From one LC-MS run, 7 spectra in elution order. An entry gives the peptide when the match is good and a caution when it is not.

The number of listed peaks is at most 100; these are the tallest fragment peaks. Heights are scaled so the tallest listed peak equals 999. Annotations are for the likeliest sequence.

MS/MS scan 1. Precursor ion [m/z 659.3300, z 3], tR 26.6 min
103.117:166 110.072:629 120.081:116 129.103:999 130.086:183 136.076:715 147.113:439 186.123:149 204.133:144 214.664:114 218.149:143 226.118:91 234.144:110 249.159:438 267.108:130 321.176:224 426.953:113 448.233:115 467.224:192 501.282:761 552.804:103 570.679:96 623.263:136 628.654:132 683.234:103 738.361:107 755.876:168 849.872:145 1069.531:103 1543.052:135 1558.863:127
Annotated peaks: 147.113 = y1 +K, 218.149 = y2 +A, 501.282 = y4 +PW, 1069.531 = y10, 267.108 = b2 +HQ(deam), 467.224 = b4 +TV, 129.103 = y1-18, 130.086 = y1-17, 110.072 = H immonium
Putative peptide: HQ(deam)TVPQNTGGKNPDPWAK [85%]

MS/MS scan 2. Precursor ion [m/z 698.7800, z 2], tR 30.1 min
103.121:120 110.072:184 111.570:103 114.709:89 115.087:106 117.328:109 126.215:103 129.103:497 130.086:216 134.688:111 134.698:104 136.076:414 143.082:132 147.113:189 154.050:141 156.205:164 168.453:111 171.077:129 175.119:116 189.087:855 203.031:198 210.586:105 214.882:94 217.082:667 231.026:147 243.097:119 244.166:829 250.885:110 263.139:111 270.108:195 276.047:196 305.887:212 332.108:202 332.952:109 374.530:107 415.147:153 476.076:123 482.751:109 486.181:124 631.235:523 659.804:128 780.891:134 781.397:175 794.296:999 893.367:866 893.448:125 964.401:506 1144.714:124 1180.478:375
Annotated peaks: 175.119 = y1 +R, 631.235 = y4 +YC[+119.0041]A, 794.296 = y5 +Y, 893.367 = y6 +V, 964.401 = y7 +A, 1180.478 = y9 +DT, 217.082 = b2 +SE, 332.108 = b3 +D, 415.147 = b4-18, 486.181 = b5-18, 189.087 = a2, 263.139 = int. VY, 136.076 = Y immonium
Putative peptide: SEDTAVYYC[+119.0041]AR [40%]

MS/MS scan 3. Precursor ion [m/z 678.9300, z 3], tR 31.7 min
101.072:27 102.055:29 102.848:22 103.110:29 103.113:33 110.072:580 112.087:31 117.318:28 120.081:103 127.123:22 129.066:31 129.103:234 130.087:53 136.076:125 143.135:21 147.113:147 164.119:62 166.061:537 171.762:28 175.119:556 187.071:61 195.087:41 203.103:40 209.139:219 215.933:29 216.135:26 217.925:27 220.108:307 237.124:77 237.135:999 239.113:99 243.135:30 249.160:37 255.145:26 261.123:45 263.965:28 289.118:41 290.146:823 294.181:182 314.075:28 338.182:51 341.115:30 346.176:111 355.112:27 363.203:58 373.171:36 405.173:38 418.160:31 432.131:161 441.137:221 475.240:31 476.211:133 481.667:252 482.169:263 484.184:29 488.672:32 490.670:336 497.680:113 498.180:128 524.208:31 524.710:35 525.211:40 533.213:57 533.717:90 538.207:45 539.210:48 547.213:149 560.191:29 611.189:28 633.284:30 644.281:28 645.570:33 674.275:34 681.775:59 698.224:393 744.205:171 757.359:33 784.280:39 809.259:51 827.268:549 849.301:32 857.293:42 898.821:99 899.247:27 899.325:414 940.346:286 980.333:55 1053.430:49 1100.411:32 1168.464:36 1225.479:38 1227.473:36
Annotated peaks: 175.119 = y1 +R, 290.146 = y2 +D, 405.173 = y3 +D, 476.211 = y4 +A, 698.224 = y5 +C[+119.0041], 827.268 = y6 +E, 940.346 = y7 +L, 1053.430 = y8 +L, 1168.464 = y9 +D, 1225.479 = y10 +G, 681.775 = y11^2+ +H, 849.301 = y14^2+ +ECC, 237.135 = b2 +VH, 338.182 = b3 +T, 809.259 = y6-18, 209.139 = a2, 187.071 = int. AD, 195.087 = int. HG, 239.113 = int. HT, 243.135 = int. LE, 102.055 = E immonium, 110.072 = H immonium, 112.087 = R-17 immonium
Putative peptide: VHTECCHGDLLEC[+119.0041]ADDR [40%]

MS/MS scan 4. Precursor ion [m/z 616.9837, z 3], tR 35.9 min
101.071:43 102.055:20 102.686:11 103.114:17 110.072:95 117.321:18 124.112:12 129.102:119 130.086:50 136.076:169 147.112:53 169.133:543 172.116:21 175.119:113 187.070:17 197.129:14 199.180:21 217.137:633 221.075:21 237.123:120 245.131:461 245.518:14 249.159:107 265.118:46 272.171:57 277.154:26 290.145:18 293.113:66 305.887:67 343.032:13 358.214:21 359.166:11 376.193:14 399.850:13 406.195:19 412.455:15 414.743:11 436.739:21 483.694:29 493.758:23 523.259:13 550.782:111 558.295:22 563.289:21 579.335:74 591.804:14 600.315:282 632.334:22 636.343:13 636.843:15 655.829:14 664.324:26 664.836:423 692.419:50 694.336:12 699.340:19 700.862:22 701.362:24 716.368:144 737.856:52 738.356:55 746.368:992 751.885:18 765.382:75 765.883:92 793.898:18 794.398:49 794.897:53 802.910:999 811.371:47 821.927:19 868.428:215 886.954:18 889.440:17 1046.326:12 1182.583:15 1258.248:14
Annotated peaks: 175.119 = y1 +R, 290.145 = y2 +D, 550.782 = y10^2+, 600.315 = y11^2+ +V, 664.836 = y12^2+ +E, 746.368 = y13^2+ +Y, 802.910 = y14^2+ +I, 868.428 = y15^2+ +M, 245.131 = b2 +LM, 358.214 = b3 +I, 1182.583 = y11-17, 591.804 = y11-17^2+, 655.829 = y12-18^2+, 737.856 = y13-17^2+, 793.898 = y14-18^2+, 794.398 = y14-17^2+, 217.137 = a2, 169.133 = int. VP-28, 197.129 = int. VP, 249.159 = int. IY-28, 265.118 = int. YE-28, 277.154 = int. IY, 293.113 = int. YE, 102.055 = E immonium, 136.076 = Y immonium, 738.356 = y13-17^2+ M+1, 794.897 = y14-17^2+ M+1
Putative peptide: LMIYEVSNRP(ox)SGVPDR [35%] or LMIYEVSNRPSGVP(ox)DR [35%]
Too few site-determining ions to place the modification firmly.

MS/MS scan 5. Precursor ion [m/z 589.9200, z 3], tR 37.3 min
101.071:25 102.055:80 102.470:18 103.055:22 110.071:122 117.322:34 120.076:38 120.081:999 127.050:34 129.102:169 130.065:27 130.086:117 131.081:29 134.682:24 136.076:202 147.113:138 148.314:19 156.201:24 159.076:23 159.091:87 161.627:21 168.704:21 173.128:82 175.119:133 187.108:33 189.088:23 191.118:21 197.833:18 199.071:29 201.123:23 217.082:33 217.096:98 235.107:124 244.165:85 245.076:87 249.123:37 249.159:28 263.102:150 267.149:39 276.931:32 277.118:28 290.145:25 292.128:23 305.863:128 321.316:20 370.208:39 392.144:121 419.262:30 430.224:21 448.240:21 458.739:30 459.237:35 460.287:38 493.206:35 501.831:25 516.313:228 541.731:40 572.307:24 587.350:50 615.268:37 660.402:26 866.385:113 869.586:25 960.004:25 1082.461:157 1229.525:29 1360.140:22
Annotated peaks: 147.113 = y1 +K, 419.262 = y4 +GSK, 516.313 = y5 +P, 587.350 = y6 +A, 866.385 = y8 +GC[+119.0041], 1082.461 = y10 +SE, 541.731 = y10^2+, 1229.525 = y11 +F, 615.268 = y11^2+, 263.102 = b2 +FD, 392.144 = b3 +E, 129.102 = y1-18, 130.086 = y1-17, 235.107 = a2, 189.088 = int. SE-28, 199.071 = int. SE-18, 217.082 = int. SE, 245.076 = int. DE, 249.123 = int. EF-28, 277.118 = int. EF, 370.208 = int. PGSK, 102.055 = E immonium, 120.081 = F immonium
Putative peptide: FDEFFSEGC[+119.0041]APGSKK [40%]

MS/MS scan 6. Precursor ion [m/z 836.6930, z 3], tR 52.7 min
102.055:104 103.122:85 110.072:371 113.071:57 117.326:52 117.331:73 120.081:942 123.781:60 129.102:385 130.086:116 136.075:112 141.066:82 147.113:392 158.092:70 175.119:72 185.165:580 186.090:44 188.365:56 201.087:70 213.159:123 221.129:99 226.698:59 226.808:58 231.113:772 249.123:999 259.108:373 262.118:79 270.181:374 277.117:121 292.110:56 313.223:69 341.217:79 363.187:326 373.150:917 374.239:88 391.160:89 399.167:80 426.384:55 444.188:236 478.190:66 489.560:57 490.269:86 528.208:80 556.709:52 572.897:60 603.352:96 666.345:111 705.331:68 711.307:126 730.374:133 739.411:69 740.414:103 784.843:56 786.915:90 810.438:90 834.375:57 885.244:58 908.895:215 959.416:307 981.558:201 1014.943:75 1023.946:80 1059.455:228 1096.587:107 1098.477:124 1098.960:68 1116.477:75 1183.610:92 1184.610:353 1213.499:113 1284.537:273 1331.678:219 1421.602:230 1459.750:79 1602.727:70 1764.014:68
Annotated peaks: 147.113 = y1 +K, 363.187 = y3 +SE, 1098.477 = y7, 1213.499 = y8 +D, 1284.537 = y9 +A, 1421.602 = y10 +H, 711.307 = y10^2+, 784.843 = y11^2+ +F, 908.895 = y13^2+ +FT, 959.416 = y14^2+ +T, 1023.946 = y15^2+ +E, 1059.455 = y16^2+ +A, 1116.477 = y17^2+ +N, 277.117 = b2 +EF, 391.160 = b3 +N, 129.102 = y1-18, 130.086 = y1-17, 1014.943 = y15-18^2+, 259.108 = b2-18, 373.150 = b3-18, 444.188 = b4-18, 102.055 = a1, 249.123 = a2, 201.087 = int. AE, 262.118 = int. FN, 110.072 = H immonium, 120.081 = F immonium
Putative peptide: EFNAETFTFHADIC[+305.0682]TLSEK [35%]

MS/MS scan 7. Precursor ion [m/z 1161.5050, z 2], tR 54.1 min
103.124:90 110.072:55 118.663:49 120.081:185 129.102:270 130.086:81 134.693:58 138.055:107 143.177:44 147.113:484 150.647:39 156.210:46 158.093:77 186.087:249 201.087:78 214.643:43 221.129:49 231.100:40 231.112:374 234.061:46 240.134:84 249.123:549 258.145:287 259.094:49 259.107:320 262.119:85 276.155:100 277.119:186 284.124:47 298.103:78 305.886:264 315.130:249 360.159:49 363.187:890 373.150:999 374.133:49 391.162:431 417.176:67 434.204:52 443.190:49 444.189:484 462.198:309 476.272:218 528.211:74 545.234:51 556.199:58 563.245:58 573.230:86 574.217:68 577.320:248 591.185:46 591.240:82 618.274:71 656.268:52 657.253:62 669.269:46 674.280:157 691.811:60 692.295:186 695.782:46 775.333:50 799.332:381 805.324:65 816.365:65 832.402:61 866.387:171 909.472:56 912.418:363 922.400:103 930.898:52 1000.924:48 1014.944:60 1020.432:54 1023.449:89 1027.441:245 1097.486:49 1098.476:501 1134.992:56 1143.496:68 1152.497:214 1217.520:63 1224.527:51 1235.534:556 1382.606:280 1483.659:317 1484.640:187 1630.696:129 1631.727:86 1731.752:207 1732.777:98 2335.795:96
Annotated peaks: 147.113 = y1 +K, 276.155 = y2 +E, 363.187 = y3 +S, 476.272 = y4 +L, 577.320 = y5 +T, 799.332 = y6 +C[+119.0041], 912.418 = y7 +I, 1027.441 = y8 +D, 1098.476 = y9 +A, 1235.534 = y10 +H, 618.274 = y10^2+, 1382.606 = y11 +F, 691.811 = y11^2+, 1483.659 = y12 +T, 1731.752 = y14 +TF, 866.387 = y14^2+, 930.898 = y15^2+ +E, 1023.449 = y17^2+ +NA, 277.119 = b2 +EF, 391.162 = b3 +N, 462.198 = b4 +A, 591.240 = b5 +E, 692.295 = b6 +T, 1224.527 = b10, 129.102 = y1-18, 130.086 = y1-17, 258.145 = y2-18, 1217.520 = y10-18, 259.107 = b2-18, 373.150 = b3-18, 374.133 = b3-17, 444.189 = b4-18, 573.230 = b5-18, 574.217 = b5-17, 674.280 = b6-18, 922.400 = b8-18, 249.123 = a2, 434.204 = a4, 563.245 = a5, 1152.497 = precursor-18^2+, 158.093 = int. NA-28, 186.087 = int. NA, 201.087 = int. AE, 262.119 = int. FN, 315.130 = int. NAE, 110.072 = H immonium, 120.081 = F immonium
Putative peptide: EFNAETFTFHADIC[+119.0041]TLSEK [40%]

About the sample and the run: The sample under study is from Homo sapiens. Enzymatic digestion was performed using trypsin. Spectra from Q Exactive HF.